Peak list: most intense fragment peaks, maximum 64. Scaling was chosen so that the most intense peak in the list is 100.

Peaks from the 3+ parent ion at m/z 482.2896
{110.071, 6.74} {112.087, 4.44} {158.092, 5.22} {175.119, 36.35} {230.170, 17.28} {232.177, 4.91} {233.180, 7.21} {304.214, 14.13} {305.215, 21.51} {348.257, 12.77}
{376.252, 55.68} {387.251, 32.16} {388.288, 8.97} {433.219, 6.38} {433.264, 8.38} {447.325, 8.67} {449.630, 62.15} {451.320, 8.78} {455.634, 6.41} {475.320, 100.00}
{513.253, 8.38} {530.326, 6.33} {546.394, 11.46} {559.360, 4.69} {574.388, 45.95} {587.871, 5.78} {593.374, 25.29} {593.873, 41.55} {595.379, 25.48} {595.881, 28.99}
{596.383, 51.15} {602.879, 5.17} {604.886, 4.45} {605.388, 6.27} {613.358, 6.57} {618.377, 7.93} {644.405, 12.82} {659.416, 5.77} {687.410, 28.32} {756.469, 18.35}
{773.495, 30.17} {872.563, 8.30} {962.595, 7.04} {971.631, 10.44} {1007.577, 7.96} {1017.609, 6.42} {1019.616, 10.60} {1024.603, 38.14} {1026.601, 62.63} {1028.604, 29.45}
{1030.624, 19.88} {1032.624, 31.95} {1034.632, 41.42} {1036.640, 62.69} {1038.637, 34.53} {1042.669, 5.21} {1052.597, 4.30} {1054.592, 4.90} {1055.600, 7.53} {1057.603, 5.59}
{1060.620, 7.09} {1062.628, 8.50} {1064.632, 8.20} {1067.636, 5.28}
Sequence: [TMTpro]-AVVPS[Phospho]K[TMTpro]R
Confidence: confident
Chemical formula: C49[13C]14H112N13[15N]4O18P | Theoretical neutral mass: 1443.8460 Da | Backbone bonds with an ion: 5 of 6 | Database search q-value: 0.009 | Stretches of unproven order: P4-S5
Fragment matches: y1 at 175.119, y2 2+ at 304.214, b1 at 376.252, b2 at 475.320, b3 at 574.388, y1-NH3 at 158.092, y4-H3PO4 at 773.495, y4-H3PO4 2+ at 387.251, y5-H3PO4 at 872.563, y6-H3PO4 at 971.631, a1 at 348.257, a2 at 447.325, a3 at 546.394, parent-H3PO4 3+ at 449.630, Imm-R-NH3 at 112.087, tag ion at 305.215

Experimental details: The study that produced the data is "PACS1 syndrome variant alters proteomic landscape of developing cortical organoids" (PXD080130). Organism: Homo sapiens. Experimental condition: material: cortical organoids. Digested with trypsin. Peptides were fragmented with HCD and the spectra were recorded on Orbitrap Fusion Lumos.